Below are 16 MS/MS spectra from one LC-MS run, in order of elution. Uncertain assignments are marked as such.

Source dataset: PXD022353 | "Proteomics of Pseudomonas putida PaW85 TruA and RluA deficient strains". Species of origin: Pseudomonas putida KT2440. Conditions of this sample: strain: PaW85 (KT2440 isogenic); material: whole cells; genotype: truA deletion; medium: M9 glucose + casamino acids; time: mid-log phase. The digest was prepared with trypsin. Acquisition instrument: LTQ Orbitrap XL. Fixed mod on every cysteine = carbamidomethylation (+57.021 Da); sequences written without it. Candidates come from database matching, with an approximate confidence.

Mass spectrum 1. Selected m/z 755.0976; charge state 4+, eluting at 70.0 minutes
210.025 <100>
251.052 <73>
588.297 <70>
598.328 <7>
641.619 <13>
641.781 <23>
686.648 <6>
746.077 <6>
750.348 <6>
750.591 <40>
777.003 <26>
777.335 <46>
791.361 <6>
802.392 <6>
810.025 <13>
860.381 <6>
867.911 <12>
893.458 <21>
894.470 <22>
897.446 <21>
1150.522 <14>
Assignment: MNDQRKGDHAEPTTHFGYQDVPESQK isolated at M+2
Certainty: high
Fragment ions:
m/z 588.297: y5
m/z 641.619: b17+++
m/z 641.781: b11++
m/z 777.003: b20+++
m/z 777.335: b20+++ isotope
m/z 791.361: b14++
m/z 802.392: y7
m/z 810.025: b21+++
m/z 1150.522: y10

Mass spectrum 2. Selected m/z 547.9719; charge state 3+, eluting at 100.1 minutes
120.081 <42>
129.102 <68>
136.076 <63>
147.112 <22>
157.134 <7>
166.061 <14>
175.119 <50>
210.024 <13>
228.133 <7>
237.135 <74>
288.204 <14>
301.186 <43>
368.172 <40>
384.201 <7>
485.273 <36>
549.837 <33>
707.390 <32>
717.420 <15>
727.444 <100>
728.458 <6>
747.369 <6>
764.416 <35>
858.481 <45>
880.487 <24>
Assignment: INAEDPKKFIPSPGK isolated at M+1
Certainty: high
Fragment ions:
m/z 120.081: immonium F
m/z 129.102: y1-H2O
m/z 147.112: y1
m/z 228.133: b2
m/z 301.186: y3
m/z 485.273: y5
m/z 549.837: y10++
m/z 707.390: y13++
m/z 764.416: y14++

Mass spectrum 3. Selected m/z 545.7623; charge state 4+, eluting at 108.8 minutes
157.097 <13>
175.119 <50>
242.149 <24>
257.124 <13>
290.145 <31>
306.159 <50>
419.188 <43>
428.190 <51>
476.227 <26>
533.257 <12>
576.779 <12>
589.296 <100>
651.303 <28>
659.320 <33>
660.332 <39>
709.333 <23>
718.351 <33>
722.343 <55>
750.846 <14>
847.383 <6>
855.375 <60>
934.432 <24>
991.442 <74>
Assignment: AMGRDDFSRIPN(+0.98)GTAGIEDR isolated at M+1
Certainty: low
Not ruled out: AMGRDDFSRIPNGTAGIEDR isolated at M+2 [low]
Deamidation and a 13C precursor both add about 1 Da.
Fragment ions (top candidate):
m/z 175.119: y1
m/z 242.149: AGI internal
m/z 290.145: y2
m/z 419.188: y3
m/z 589.296: y5
m/z 660.332: y6

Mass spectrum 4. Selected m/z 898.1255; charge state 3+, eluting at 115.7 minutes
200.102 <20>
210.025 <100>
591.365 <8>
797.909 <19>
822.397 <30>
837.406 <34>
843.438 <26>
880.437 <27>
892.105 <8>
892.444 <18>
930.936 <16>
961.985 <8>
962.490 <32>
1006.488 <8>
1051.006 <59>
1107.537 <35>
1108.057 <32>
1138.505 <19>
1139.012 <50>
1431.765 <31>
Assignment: LINHIQLADNPGRNEPGTGEINYR isolated at M+1
Certainty: low
Fragment ions:
m/z 591.365: b5
m/z 822.397: y22+++
m/z 837.406: y15++
m/z 843.438: b15++
m/z 892.105: prec-NH3+++
m/z 892.444: prec-NH3+++ isotope
m/z 961.985: b18-H2O++
m/z 962.490: b18-NH3++
m/z 1006.488: y9
m/z 1051.006: y19++
m/z 1107.537: y20++

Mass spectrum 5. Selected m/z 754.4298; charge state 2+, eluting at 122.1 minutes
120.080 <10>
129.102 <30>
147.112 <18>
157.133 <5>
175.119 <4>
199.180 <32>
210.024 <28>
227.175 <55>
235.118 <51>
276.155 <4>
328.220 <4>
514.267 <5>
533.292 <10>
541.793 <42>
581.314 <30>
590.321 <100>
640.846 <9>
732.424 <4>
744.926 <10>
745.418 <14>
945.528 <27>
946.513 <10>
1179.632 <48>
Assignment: LLTPHTLEVQVEK isolated at M+1
Certainty: moderate
Not ruled out: LITPHTLEVQVEK isolated at M+1 [very low]
The sequence fits with Ile and with Leu.
Fragment ions (top candidate):
m/z 129.102: y1-H2O
m/z 147.112: y1
m/z 199.180: a2
m/z 227.175: b2
m/z 235.118: PH internal
m/z 276.155: y2
m/z 328.220: b3
m/z 541.793: y9++
m/z 581.314: y10-H2O++
m/z 590.321: y10++
m/z 640.846: y11++
m/z 744.926: prec-H2O++
m/z 745.418: prec-NH3++
m/z 945.528: y8
m/z 1179.632: y10

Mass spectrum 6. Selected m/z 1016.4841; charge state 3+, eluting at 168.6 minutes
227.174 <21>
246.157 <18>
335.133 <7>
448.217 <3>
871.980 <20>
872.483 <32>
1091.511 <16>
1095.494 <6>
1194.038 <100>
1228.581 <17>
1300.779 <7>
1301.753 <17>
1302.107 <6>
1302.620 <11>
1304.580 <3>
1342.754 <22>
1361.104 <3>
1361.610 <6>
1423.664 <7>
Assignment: ILVNGYPTGVEVCDAMVHGGPYPATSDAR isolated at M+1
Certainty: moderate
Not ruled out: ILVN(+0.98)GYPTGVEVCDAMVHGGPYPATSDAR [very low]
Deamidation and a 13C precursor both add about 1 Da.
Fragment ions (top candidate):
m/z 227.174: b2
m/z 246.157: y2
m/z 335.133: NGY internal
m/z 448.217: y4
m/z 1091.511: y11
m/z 1194.038: y23++
m/z 1228.581: y12
m/z 1361.104: y26++
m/z 1361.610: y26++ isotope

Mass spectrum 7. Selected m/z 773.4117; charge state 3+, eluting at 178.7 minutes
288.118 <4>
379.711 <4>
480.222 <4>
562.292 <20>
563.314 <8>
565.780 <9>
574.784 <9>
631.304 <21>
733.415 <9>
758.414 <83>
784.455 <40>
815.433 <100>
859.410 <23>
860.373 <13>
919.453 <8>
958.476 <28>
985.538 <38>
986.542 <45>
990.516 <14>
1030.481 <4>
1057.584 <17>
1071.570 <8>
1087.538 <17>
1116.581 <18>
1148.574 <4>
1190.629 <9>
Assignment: IAAYASAGVDPAIMGIGPVSATQR isolated at M+2
Certainty: high
Fragment ions:
m/z 379.711: y7++
m/z 562.292: y5
m/z 758.414: y7
m/z 815.433: y8
m/z 919.453: b10
m/z 985.538: y10
m/z 986.542: y10 isotope
m/z 1087.538: b12
m/z 1116.581: y11

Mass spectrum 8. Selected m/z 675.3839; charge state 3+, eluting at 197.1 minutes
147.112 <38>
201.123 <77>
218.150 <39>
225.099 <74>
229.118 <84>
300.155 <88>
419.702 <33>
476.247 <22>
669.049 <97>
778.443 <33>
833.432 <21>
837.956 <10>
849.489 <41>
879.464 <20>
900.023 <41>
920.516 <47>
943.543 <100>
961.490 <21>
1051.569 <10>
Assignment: HSVLLRPLLDSLCSTLAK isolated at M+1
Certainty: high
Fragment ions:
m/z 147.112: y1
m/z 201.123: y2-NH3
m/z 218.150: y2
m/z 225.099: b2
m/z 229.118: LD internal
m/z 669.049: prec-H2O+++
m/z 837.956: b15-H2O++
m/z 879.464: y8
m/z 900.023: y16++
m/z 943.543: y17++

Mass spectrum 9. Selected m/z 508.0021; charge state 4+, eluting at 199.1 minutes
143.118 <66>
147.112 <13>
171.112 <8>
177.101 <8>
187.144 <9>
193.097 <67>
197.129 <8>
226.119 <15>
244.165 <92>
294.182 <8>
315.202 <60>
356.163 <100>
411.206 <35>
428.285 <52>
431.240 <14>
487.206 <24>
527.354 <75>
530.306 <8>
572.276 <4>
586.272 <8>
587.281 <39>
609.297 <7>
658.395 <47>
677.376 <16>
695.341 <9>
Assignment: GYGFITPQSGDDLFVHFK isolated at M+1
Certainty: high
Fragment ions:
m/z 147.112: y1
m/z 193.097: a2
m/z 294.182: y2
m/z 431.240: y3
m/z 530.306: y4
m/z 677.376: y5
m/z 695.341: y12++

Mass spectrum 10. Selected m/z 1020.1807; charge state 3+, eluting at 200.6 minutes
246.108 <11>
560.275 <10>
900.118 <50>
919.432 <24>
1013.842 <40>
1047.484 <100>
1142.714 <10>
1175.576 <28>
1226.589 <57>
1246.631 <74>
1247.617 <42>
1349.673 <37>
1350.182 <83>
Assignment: SGTLPTHQIVGMGEAFAIAKQEMVAENAR isolated at M+2
Certainty: moderate
Not ruled out: SGTLPTHQIVGMGEAFAIAKQEMAAENVR isolated at M+2 [very low]
The evidence is split between these peptides.
Fragment ions (top candidate):
m/z 246.108: b3
m/z 560.275: y5
m/z 919.432: y8
m/z 1013.842: prec-NH3+++
m/z 1047.484: y9
m/z 1175.576: y10
m/z 1246.631: y11
m/z 1349.673: y25++
m/z 1350.182: y25++ isotope

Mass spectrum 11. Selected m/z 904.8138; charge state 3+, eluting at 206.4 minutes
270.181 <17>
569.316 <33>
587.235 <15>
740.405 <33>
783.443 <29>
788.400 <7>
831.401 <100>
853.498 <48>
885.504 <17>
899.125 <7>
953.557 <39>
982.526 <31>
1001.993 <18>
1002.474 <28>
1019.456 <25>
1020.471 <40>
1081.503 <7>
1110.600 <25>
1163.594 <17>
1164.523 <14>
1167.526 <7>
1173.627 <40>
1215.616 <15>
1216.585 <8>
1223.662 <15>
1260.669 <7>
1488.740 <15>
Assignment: RNLDQLIEQINNSGYGLTLGVHTR isolated at M+1
Certainty: high
Fragment ions:
m/z 270.181: LGV internal
m/z 569.316: y5
m/z 740.405: b6
m/z 783.443: y7
m/z 853.498: b7
m/z 953.557: y9
m/z 982.526: b8
m/z 1110.600: b9
m/z 1173.627: y11
m/z 1223.662: b10
m/z 1260.669: y12
m/z 1488.740: y14

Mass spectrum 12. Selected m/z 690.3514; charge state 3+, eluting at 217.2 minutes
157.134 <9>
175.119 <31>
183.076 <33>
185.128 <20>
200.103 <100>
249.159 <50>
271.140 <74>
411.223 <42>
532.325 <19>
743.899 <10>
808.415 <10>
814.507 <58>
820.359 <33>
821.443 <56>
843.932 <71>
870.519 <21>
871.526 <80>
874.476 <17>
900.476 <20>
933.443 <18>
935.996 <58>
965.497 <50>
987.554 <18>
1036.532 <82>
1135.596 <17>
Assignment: YLWDQNIVAGSPFEISTK isolated at M+1
Certainty: high
Fragment ions:
m/z 249.159: a2
m/z 411.223: y7++
m/z 820.359: b6
m/z 821.443: y7
m/z 933.443: b7
m/z 965.497: y9
m/z 1036.532: y10
m/z 1135.596: y11

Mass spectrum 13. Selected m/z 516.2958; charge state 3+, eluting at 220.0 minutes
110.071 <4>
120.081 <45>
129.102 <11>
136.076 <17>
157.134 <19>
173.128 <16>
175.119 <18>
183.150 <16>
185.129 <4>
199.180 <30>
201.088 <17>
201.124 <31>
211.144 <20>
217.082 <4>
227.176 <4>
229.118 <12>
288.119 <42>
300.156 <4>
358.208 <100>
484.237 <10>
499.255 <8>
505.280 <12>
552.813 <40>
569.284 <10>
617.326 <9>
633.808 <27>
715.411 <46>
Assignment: ILFENLTPLFPNK isolated at M+1
Certainty: high
Fragment ions:
m/z 120.081: immonium F
m/z 129.102: y1-H2O
m/z 183.150: PL-CO internal
m/z 199.180: a2
m/z 211.144: PL internal
m/z 227.176: b2
m/z 358.208: y3
m/z 505.280: y4
m/z 617.326: b5
m/z 715.411: y6

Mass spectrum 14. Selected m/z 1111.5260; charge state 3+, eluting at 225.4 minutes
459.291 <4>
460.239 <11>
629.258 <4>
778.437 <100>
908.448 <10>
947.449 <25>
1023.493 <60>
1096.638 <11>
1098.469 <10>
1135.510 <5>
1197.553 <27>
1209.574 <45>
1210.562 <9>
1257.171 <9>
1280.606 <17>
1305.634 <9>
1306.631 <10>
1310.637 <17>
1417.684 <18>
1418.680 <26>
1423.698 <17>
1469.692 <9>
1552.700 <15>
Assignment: RGEYDLNVSYLIDNQSGQAWN(+0.98)GNMFAQLK
Certainty: moderate
Not ruled out: RGEYDLNVSYLIDNQSGQAWNGN(+0.98)MFAQLK [very low]
Same sequence; the site is what is uncertain.
Fragment ions (top candidate):
m/z 459.291: y4
m/z 908.448: y8
m/z 947.449: b8
m/z 1023.493: y9
m/z 1197.553: b10
m/z 1209.574: y10
m/z 1280.606: y11
m/z 1310.637: b11
m/z 1423.698: b12
m/z 1552.700: y14

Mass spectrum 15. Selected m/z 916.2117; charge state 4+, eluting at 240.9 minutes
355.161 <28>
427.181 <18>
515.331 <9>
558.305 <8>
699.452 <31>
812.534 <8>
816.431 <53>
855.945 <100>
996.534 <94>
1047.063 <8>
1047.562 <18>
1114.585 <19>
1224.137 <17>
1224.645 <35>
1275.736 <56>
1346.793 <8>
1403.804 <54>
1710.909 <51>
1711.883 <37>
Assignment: TTSPTAVEPAEEPQETPALPWAELTAEHFQLLR isolated at M+2
Certainty: low
Fragment ions:
m/z 355.161: EPQ internal
m/z 427.181: EPAE internal
m/z 816.431: y21+++
m/z 855.945: y14++
m/z 996.534: y17++
m/z 1047.063: y18++
m/z 1047.562: y18++ isotope
m/z 1114.585: y9
m/z 1224.137: y21++
m/z 1224.645: y21++ isotope
m/z 1710.909: y14

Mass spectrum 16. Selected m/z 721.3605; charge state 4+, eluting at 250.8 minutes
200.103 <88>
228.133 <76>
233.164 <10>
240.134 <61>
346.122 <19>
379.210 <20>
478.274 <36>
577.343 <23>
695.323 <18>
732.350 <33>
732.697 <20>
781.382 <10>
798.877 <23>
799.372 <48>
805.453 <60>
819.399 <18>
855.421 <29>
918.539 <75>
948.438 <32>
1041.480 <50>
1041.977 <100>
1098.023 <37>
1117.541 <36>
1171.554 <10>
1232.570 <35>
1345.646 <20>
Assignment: AQLNLFLGEWLSHCLACGHELASVR isolated at M+1
Certainty: high
Fragment ions:
m/z 200.103: b2
m/z 732.350: y19+++
m/z 781.382: y20+++
m/z 798.877: y14++
m/z 799.372: y14++ isotope
m/z 855.421: y15++
m/z 948.438: y16++
m/z 1041.480: y18++
m/z 1041.977: y18++ isotope
m/z 1098.023: y19++
m/z 1171.554: y20++
m/z 1345.646: b24-NH3++